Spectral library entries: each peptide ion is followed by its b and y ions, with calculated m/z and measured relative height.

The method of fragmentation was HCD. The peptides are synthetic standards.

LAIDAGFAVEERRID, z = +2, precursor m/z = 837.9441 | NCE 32
185.128[122] [b2]
403.230[49] [y3]
413.239[49] [b4]
559.331[73] [y4]
596.309[49] [y10^2+]
631.828[999] [y11^2+]
688.366[73] [b7]
689.341[73] [y12^2+]
714.883[195] [b13^2+]
745.884[73] [y13^2+]
771.425[97] [b14^2+]
781.402[73] [y14^2+]
1262.649[24] [y11]

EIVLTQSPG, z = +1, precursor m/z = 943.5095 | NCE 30
173.092[340] [y2]
243.134[569] [b2]
260.124[280] [y3]
342.202[999] [b3]
388.183[60] [y4]
455.286[300] [b4]
489.230[40] [y5]
556.334[240] [b5]
602.314[40] [y6]
684.393[60] [b6]
771.425[170] [b7]

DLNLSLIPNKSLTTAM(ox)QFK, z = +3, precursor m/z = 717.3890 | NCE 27
147.113[40] [y1]
229.118[210] [b2]
294.181[30] [y2]
343.161[460] [b3]
371.184[10] [y6^2+]
421.707[20] [y7^2+]
456.245[130] [b4]
543.277[60] [b5]
569.275[40] [y4]
585.813[30] [y10^2+]
598.338[10] [b11^2+]
640.312[80] [y5]
642.834[40] [y11^2+]
656.361[50] [b6]
691.361[999] [y12^2+]
741.360[120] [y6]
747.903[320] [y13^2+]
769.445[50] [b7]
804.445[160] [y14^2+]
842.408[250] [y7]
847.961[729] [y15^2+]
904.503[210] [y16^2+]
955.492[60] [y8]
961.524[210] [y17^2+]
1042.524[110] [y9]
1170.619[20] [y10]
1195.668[30] [b11]
1284.662[10] [y11]
1381.714[130] [y12]

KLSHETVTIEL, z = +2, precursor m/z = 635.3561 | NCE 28
132.102[222] [y1]
242.186[37] [b2]
261.145[314] [y2]
329.218[19] [b3]
348.687[55] [b6^2+]
374.229[111] [y3]
398.222[92] [b7^2+]
448.745[814] [b8^2+]
466.277[74] [b4]
475.276[37] [y4]
505.287[629] [b9^2+]
569.809[999] [b10^2+]
595.320[130] [b5]
696.367[130] [b6]
795.436[389] [b7]
896.484[777] [b8]
1009.568[814] [b9]
1138.610[259] [b10]

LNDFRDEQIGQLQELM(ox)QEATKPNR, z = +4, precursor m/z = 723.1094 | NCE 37
175.119[140] [y1]
228.134[130] [b2]
289.162[40] [y2]
343.161[70] [b3]
343.701[20] [y6^2+]
386.215[999] [y3]
401.877[10] [y10^3+]
408.222[30] [y7^2+]
445.704[50] [b7^2+]
472.251[50] [y8^2+]
490.230[10] [b4]
509.733[110] [b8^2+]
514.310[240] [y4]
545.769[150] [y9^2+]
566.275[40] [b9^2+]
594.786[30] [b10^2+]
602.311[150] [y10^2+]
615.357[270] [y5]
646.331[40] [b5]
658.815[50] [b11^2+]
666.832[150] [y11^2+]
667.346[110] [y17^3+]
686.394[420] [y6]
715.357[20] [b12^2+]
730.862[130] [y12^2+]
761.358[100] [b6]
779.386[20] [b13^2+]
787.404[100] [y13^2+]
815.437[290] [y7]
843.908[20] [b14^2+]
851.433[10] [y14^2+]
879.944[70] [y15^2+]
890.400[260] [b7]
936.486[10] [y16^2+]
943.496[290] [y8]
1018.459[639] [b8]
1090.531[140] [y9]
1131.543[90] [b9]
1188.564[140] [b10]
1203.615[90] [y10]
1316.623[110] [b11]
1332.658[50] [y11]
1429.707[20] [b12]
1460.716[20] [y12]

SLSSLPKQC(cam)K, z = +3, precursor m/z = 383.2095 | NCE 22
201.123[90] [b2]
288.155[10] [b3]
330.679[60] [y5^2+]
387.221[40] [y6^2+]
430.737[40] [y7^2+]
474.253[999] [y8^2+]
530.795[80] [y9^2+]
660.350[160] [y5]
773.434[10] [y6]

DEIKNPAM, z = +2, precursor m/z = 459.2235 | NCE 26
150.058[410] [y1]
221.095[30] [y2]
245.077[390] [b2]
300.653[20] [b5^2+]
318.148[110] [y3]
337.189[20] [y6^2+]
349.179[240] [b6^2+]
358.161[60] [b3]
384.698[80] [b7^2+]
432.191[70] [y4]
486.256[200] [b4]
560.286[310] [y5]
600.299[999] [b5]
673.370[410] [y6]
697.352[30] [b6]
768.389[290] [b7]

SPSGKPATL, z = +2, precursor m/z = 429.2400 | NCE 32
132.102[230] [y1]
185.092[579] [b2]
233.150[290] [y2]
272.124[60] [b3]
304.187[30] [y3]
329.146[20] [b4]
363.693[20] [b8^2+]
385.724[919] [y8^2+]
401.239[799] [y4]
457.241[70] [b5]
529.334[90] [y5]
554.293[10] [b6]
586.356[270] [y6]
625.330[70] [b7]
673.388[999] [y7]
726.378[60] [b8]
770.441[70] [y8]

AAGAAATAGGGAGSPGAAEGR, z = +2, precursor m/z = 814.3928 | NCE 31
143.081[40] [b2]
175.119[40] [y1]
200.103[230] [b3]
232.140[170] [y2]
271.140[260] [b4]
342.177[350] [b5]
361.183[40] [y3]
413.214[150] [b6]
432.220[80] [y4]
514.262[110] [b7]
585.299[60] [b8]
657.331[440] [y7]
744.363[80] [y8]
801.385[290] [y9]
872.422[130] [y10]
929.444[190] [y11]
986.465[320] [y12]
1043.486[999] [y13]
1114.524[609] [y14]
1215.571[529] [y15]
1286.608[250] [y16]
1357.646[120] [y17]

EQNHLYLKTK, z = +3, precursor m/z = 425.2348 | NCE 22
147.113[50] [y1]
245.173[80] [y4^2+]
248.160[110] [y2]
258.108[60] [b2]
311.651[60] [b5^2+]
326.705[110] [y5^2+]
376.255[240] [y3]
383.247[190] [y6^2+]
393.182[10] [b6^2+]
451.777[190] [y7^2+]
489.340[569] [y4]
508.798[999] [y8^2+]
509.210[130] [b4]
564.296[390] [b9^2+]
572.827[130] [y9^2+]
652.403[270] [y5]
765.487[50] [y6]

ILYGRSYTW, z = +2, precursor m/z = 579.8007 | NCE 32
205.097[100] [y1]
227.175[140] [b2]
306.145[50] [y2]
603.361[20] [b5]
690.393[20] [b6]
712.341[20] [y5]
769.363[170] [y6]
853.457[40] [b7]
932.426[999] [y7]
954.504[70] [b8]
1045.510[210] [y8]